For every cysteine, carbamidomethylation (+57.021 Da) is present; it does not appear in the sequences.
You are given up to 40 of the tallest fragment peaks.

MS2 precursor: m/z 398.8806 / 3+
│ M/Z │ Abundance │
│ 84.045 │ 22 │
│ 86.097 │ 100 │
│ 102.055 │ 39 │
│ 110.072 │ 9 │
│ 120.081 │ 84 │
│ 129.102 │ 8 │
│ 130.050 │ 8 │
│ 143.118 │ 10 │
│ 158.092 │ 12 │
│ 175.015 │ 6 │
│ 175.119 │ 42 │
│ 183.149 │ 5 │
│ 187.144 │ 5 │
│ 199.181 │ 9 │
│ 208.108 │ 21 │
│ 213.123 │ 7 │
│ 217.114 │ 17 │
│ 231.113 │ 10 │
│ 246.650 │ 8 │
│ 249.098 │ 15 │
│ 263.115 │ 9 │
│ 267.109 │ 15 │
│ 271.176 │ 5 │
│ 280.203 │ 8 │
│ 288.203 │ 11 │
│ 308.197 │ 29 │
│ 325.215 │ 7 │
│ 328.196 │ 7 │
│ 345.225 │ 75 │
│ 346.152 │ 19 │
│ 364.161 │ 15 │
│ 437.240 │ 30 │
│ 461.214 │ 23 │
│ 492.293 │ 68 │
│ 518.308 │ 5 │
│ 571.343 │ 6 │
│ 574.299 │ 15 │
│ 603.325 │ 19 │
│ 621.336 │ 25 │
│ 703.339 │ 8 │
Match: EHPPLEFGLR
Confidence in the match: almost certain, 99%
Modified residues: none; Chemical formula: C55H83N15O15; Theoretical neutral mass: 1193.6193 Da; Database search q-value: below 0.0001; Protein: Alkanesulfonate monooxygenase (ssuD, Q0RHF4); Species: Frankia alni; Neutral mass: 1193.620 Da; Stretches of unproven order: E1-H2
Annotated peaks:
y1	175.119
y2	288.203
y3	345.225
y4	492.293
y4^2+	246.650
y5	621.336
b2	267.109
b3	364.161
b4	461.214
b4^2+	231.113
b5	574.299
b6	703.339
y1-17	158.092
y2-17	271.176
y3-17	328.196
y5-18	603.325
b2-18	249.098
b3-18	346.152
a1	102.055
internal-PPL	308.197
internal-PPLE	437.240
imm(E-18)	84.045
imm(L/I)	86.097
imm(H)	110.072
imm(F)	120.081

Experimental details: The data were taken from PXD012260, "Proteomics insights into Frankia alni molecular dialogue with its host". Sample from Frankia alni ACN14a. The sample: strain: ACN14a. Digestion enzyme: trypsin. Spectra from Q Exactive.